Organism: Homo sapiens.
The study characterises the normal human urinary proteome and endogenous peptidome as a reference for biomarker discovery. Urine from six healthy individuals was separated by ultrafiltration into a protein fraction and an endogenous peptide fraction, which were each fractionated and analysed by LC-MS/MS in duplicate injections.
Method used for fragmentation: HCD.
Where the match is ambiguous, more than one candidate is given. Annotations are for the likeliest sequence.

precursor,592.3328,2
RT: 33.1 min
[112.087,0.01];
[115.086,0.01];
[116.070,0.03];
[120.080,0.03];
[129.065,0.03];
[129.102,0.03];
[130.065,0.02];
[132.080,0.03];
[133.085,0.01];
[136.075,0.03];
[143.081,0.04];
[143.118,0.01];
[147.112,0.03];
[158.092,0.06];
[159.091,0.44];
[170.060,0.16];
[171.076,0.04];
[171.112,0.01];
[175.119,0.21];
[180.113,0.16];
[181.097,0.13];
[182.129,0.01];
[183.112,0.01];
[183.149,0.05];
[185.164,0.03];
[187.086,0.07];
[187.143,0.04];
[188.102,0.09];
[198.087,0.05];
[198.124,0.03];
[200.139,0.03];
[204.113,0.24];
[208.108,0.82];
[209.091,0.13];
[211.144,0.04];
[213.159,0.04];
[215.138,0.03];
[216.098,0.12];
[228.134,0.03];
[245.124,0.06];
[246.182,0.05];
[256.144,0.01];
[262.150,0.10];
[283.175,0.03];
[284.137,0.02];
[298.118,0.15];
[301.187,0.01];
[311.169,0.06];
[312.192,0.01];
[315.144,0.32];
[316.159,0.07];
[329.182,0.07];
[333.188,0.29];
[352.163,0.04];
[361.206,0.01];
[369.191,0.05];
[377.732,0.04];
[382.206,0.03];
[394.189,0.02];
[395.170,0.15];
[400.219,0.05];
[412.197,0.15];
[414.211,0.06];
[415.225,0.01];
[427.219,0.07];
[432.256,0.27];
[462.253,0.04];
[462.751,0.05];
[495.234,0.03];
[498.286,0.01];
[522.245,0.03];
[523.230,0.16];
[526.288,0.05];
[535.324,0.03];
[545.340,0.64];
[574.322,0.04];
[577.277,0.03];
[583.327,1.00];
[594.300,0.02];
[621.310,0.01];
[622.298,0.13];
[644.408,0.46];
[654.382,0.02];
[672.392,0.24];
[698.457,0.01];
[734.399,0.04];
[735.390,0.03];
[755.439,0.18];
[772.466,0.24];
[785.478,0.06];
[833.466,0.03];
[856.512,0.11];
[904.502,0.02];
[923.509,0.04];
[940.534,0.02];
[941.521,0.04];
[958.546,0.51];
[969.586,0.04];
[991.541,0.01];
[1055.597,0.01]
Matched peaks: 175.12 [y1+ +R], 262.15 [y2+ +S], 333.19 [y3+ +A], 432.26 [y4+ +V], 545.34 [y5+ +L], 644.41 [y6+ +V], 772.47 [y7+ +Q], 958.55 [y8+ +W], 1055.60 [y9+ +P], 412.20 [b3+ +QPW], 158.09 [y1-NH3+], 245.12 [y2-NH3+], 316.16 [y3-NH3+], 415.23 [y4-NH3+], 755.44 [y7-NH3+], 377.73 [y7-H2O++], 940.53 [y8-H2O+], 941.52 [y8-NH3+], 208.11 [b2-H2O+], 209.09 [b2-NH3+], 394.19 [b3-H2O+], 395.17 [b3-NH3+], 522.25 [b4-H2O+], 523.23 [b4-NH3+], 621.31 [b5-H2O+], 622.30 [b5-NH3+], 734.40 [b6-H2O+], 833.47 [b7-H2O+], 904.50 [b8-H2O+], 991.54 [b9-H2O+], 198.12 [a2+], 583.33 [precursor-H2O++], 143.12 [VA-CO internal], 171.11 [VA internal], 185.16 [VL-CO internal], 200.14 [QV-CO internal], 213.16 [VL internal], 228.13 [QV internal], 256.14 [PW-CO internal], 284.14 [PW internal], 315.14 [WQ internal], 414.21 [WQV internal], 112.09 [imm. R-NH3], 159.09 [imm. W]
Proposed peptide: QPWQVLVASR
Confidence: 99%
Mods: none; Elemental formula: C54H86N16O14; Theoretical neutral mass: 1182.6509 Da; Error: +0.1 ppm; Explained intensity: 70%; Bond coverage: 9 of 9